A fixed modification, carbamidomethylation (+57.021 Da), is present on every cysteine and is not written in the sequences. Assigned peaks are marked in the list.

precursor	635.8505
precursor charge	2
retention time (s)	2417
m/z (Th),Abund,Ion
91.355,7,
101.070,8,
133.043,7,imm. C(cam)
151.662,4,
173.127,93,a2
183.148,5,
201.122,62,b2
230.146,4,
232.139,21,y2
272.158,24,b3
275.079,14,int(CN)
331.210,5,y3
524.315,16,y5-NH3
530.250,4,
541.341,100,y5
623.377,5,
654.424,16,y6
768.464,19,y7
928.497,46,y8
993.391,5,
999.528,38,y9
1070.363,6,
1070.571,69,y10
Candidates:
* TVAACNLPIVRG - very high
Mods: only the fixed ones
Bonds covered: 8 of 11
Species: Homo sapiens
Observed mass: 1269.686 Da
Order not shown by the fragments: T1-V2, P8-I9, R11-G12

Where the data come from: Organism: Homo sapiens. Conditions of this sample: material: urine; method: MStern blot, Q Exactive, 75 min gradient, DDA. The data were collected using HCD fragmentation.